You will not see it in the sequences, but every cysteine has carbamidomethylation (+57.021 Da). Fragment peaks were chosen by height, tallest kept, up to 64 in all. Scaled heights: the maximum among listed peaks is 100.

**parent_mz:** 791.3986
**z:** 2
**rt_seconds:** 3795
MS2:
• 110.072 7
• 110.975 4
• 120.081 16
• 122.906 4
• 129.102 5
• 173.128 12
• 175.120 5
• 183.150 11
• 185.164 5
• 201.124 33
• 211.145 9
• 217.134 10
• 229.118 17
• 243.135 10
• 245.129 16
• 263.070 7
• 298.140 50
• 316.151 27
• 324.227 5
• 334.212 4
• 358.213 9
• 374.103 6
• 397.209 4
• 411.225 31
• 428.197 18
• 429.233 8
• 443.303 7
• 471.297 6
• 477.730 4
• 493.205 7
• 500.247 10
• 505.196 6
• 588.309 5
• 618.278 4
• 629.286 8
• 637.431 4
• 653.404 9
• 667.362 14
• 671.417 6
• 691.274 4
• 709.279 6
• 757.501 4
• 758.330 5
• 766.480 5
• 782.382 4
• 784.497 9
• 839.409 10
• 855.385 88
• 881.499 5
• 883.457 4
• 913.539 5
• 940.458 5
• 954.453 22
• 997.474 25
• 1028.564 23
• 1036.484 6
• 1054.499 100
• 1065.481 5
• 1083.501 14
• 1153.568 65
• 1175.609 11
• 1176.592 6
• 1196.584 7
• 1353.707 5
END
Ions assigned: 175.120 (y1 +R) | 667.362 (y5) | 782.382 (y6 +D) | 839.409 (y7 +G) | 940.458 (y8 +T) | 997.474 (y9 +G) | 1054.499 (y10 +G) | 1153.568 (y11 +V) | 229.118 (b2 +DL) | 316.151 (b3 +S) | 429.233 (b4 +I) | 1175.609 (b12) | 1036.484 (y10-18) | 298.140 (b3-18) | 411.225 (b4-18) | 201.124 (a2) | 120.081 (Imm-F)
Match: DLSIVGGTGDFLMTR
Estimated probability: 99%
Also possible: none found
Formula: C68H112N18O23S
Error: -2.7 ppm
Intensity explained: 49%
Source protein: Dirigent protein (BnaA02g21790D, A0A078GJA9)
Location: 145-159
Species: Brassica napus
Probably co-isolated: FPIISILEDM[+15.9949]LEVPEEHSEK (3+), giving 245.129 (b2) | 358.213 (b3) | 471.297 (b4) | 500.247 (y4) | 629.286 (y5) | 671.417 (b6) | 758.330 (y6) | 784.497 (b7) | 855.385 (y7) | 913.539 (b8) | 954.453 (y8) | 1028.564 (b9) | 1083.501 (y9) | 1196.584 (y10)

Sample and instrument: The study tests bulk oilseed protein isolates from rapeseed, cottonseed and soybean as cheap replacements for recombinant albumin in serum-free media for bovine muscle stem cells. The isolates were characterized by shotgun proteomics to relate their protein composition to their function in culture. Sample details: organism: Brassica napus; material: rapeseed protein isolate; extract: alkaline extraction, acid precipitation, soluble at pH 7.2, ultrafiltration 3 kDa. The enzyme used for digestion was trypsin. Spectra were recorded on Orbitrap Exploris 480 using HCD fragmentation.